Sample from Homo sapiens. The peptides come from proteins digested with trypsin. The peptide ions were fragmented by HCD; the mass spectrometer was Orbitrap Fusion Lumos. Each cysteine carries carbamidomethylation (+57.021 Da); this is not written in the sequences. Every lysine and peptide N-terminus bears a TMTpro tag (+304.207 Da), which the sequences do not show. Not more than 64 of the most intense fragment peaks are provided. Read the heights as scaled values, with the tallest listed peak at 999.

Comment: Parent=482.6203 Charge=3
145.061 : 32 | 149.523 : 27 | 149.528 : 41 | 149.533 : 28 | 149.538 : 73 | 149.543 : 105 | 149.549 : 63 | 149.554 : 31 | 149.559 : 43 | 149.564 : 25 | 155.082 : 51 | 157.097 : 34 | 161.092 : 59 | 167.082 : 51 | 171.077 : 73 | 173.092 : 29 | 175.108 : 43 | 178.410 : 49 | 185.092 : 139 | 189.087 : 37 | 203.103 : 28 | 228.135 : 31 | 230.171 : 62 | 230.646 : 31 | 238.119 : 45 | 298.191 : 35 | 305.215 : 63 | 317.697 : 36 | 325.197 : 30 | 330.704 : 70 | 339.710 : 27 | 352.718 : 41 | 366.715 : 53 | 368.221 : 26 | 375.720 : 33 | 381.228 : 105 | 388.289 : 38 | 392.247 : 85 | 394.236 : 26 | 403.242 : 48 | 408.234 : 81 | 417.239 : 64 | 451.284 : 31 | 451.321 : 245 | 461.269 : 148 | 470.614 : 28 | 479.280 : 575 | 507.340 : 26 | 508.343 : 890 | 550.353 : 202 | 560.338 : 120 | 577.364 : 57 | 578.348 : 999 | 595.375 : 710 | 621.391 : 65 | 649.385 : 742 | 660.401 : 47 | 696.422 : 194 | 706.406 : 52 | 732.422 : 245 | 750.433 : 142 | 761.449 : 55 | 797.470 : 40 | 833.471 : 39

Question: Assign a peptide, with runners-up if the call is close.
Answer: SSVATTSGK - 99%

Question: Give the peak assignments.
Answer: internal SG at 145.061, internal AT-H2O at 155.082, internal TS-CO at 161.092, internal TS-H2O at 171.077, internal AT at 173.092, internal TT-CO at 175.108, internal TT-H2O at 185.092, internal TS at 189.087, internal TT at 203.103, y3++ at 298.191, cleaved tag at 305.215, y4-H2O++ at 339.710, b1+ at 392.247, a2+ at 451.284, y1+ at 451.321, b2-H2O+ at 461.269, b2+ at 479.280, y2+ at 508.343, a3+ at 550.353, b3-H2O+ at 560.338, y3-H2O+ at 577.364, b3+ at 578.348, y3+ at 595.375, a4+ at 621.391, b4+ at 649.385, y4+ at 696.422, b5-H2O+ at 732.422, b5+ at 750.433, y5+ at 797.470, b6-H2O+ at 833.471

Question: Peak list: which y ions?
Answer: y1, y2, y3, y4 and y5.

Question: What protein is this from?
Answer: Ubiquitin-associated protein 2-like (UBAP2L, Q14157), residues 778 to 786.